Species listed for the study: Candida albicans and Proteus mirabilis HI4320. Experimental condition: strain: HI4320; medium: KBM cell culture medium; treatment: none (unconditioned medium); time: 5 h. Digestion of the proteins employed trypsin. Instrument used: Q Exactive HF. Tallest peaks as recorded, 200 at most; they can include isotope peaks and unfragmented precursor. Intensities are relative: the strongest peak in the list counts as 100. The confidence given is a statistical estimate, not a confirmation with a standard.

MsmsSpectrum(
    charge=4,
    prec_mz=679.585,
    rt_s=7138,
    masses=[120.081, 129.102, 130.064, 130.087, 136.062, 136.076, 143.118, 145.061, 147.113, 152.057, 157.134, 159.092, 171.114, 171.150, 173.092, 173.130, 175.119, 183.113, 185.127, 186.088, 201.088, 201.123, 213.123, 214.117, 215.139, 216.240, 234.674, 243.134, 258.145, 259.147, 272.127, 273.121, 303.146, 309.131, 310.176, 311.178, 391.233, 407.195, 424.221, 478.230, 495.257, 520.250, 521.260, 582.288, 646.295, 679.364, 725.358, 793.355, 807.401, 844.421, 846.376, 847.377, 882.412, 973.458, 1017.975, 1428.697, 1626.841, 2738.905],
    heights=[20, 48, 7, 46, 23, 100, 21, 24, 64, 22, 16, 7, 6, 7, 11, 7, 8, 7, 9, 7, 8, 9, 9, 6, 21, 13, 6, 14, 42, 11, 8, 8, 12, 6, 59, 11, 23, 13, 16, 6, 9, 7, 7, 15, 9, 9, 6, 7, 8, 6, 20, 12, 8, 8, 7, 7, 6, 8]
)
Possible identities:
  SGLAEYRPNDSWRPYVEISANYK: very likely, 90%
Modified residues: none
Bonds covered: 7 of 22
Protein's organism: Proteus mirabilis
Assigned peaks: 129.10 = y1-H2O, 130.09 = y1-NH3, 136.08 = imm(Y), 143.12 = internal-GL-CO, 145.06 = b2, 147.11 = y1, 157.13 = internal-LA-CO, 159.09 = imm(W), 171.11 = internal-GL, 173.09 = internal-AE-CO, 173.13 = internal-IS-CO, 183.11 = internal-IS-H2O, 185.13 = internal-LA, 186.09 = internal-AN, 201.09 = internal-AE, 201.12 = internal-IS, 215.14 = internal-EI-CO, 243.13 = internal-EI, 258.15 = b3, 259.15 = b3 isotope, 273.12 = internal-SAN, 310.18 = y2, 311.18 = y2 isotope, 407.20 = y3-NH3, 424.22 = y3, 478.23 = y4-NH3, 495.26 = y4, 520.25 = internal-AEYR, 582.29 = y5